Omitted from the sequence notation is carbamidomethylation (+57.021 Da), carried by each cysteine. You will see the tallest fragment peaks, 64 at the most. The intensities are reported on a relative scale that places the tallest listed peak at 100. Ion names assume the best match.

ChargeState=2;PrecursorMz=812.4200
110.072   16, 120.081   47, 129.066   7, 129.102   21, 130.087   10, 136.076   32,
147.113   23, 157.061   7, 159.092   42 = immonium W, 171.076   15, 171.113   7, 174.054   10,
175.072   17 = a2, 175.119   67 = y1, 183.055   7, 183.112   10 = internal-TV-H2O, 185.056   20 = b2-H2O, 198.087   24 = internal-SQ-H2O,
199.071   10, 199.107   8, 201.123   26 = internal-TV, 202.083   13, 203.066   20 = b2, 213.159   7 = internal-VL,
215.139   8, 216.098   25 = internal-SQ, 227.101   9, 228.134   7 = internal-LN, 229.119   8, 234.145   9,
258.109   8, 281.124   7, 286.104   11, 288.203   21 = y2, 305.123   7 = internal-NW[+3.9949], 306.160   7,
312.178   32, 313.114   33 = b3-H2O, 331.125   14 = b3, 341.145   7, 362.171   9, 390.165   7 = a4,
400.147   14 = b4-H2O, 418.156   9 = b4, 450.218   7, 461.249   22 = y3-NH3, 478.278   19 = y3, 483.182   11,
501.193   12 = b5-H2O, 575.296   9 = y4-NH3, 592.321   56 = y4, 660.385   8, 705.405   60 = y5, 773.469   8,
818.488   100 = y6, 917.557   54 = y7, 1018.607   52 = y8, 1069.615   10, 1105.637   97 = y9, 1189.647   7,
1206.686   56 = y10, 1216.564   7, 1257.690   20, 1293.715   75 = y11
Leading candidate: DSQSTSTVLLNW[+3.9949]LR (prob. 0.90)
Modifications: oxidation to kynurenine on W12; Elemental formula: C69H114N20O25; Calculated mass: 1622.8264 Da; Mass error: -0.6 ppm; Explained intensity: 70%; Cleavages seen: 12 of 13; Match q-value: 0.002; Precursor neutral mass: 1622.825 Da

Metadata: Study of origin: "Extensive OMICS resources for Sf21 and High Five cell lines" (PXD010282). The study covers Spodoptera frugiperda and Trichoplusia ni. Sample details: strain: Sf21; material: cells; extract: tryptic peptides, high pH reversed-phase prefractionated; method: MaxQuant Andromeda peak list, HCD FTMS. Digestion of the proteins employed trypsin. Fragment m/z values are singly charged equivalents where a charge could be assigned, and as recorded otherwise.